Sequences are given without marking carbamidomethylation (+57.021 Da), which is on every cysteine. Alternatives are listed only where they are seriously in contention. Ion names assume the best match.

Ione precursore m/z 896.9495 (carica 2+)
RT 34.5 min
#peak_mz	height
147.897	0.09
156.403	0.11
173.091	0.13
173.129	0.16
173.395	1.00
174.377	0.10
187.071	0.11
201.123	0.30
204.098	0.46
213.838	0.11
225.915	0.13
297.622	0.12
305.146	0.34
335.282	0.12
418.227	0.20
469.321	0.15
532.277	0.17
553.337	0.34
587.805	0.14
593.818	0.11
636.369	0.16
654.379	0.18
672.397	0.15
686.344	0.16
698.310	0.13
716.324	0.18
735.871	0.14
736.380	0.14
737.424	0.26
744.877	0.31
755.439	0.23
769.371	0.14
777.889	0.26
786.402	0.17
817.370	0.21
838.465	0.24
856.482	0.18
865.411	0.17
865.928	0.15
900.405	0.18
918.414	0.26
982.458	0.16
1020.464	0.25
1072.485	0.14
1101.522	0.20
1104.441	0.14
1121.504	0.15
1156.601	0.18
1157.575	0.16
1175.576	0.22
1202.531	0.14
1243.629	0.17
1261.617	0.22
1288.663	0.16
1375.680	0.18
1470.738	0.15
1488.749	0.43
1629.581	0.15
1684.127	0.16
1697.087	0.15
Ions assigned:
- 204.098: y2
- 305.146: y3
- 418.227: y4
- 532.277: y5
- 1020.464: y10
- 1121.504: y11
- 201.123: b2
- 672.397: b7
- 1261.617: b13
- 1375.680: b14
- 1488.749: b15
- 187.071: y2-NH3
- 553.337: b6-H2O
- 654.379: b7-H2O
- 755.439: b8-H2O
- 856.482: b9-H2O
- 1156.601: b12-H2O
- 1157.575: b12-NH3
- 1243.629: b13-H2O
- 1470.738: b15-H2O
- 173.129: a2
Likeliest peptide: TVLGSLTTTGDQSNLTAN 90%
Chemical formula: C73H125N21O31 | Calculated monoisotopic mass: 1791.8850 Da | Precursor error: -0.3 ppm | Intensity explained: 40% | Protein: Uncharacterized protein (FEAC_09450, A0A0D8FVC6) | Protein positions: 136-153 | Taxon: Ferrimicrobium acidiphilum

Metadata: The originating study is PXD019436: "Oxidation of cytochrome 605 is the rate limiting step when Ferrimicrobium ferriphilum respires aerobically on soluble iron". Taxonomy: Ferrimicrobium acidiphilum DSM 19497. The study asks which respiratory proteins let the acidophilic actinobacterium Ferrimicrobium acidiphilum oxidise extracellular ferrous iron, combining in situ absorbance kinetics on intact cells with genomic and proteomic analysis. For the proteome, a single cell pellet was digested and fractionated offline into 12 fractions, each analysed by LC-MS/MS. Conditions of this sample: run type: fraction series; strain: DSM 19497; material: cells; fraction: basic reverse phase fraction 09. Peptides were generated by digestion with trypsin. Acquisition details: instrument Orbitrap Fusion, fragmentation HCD.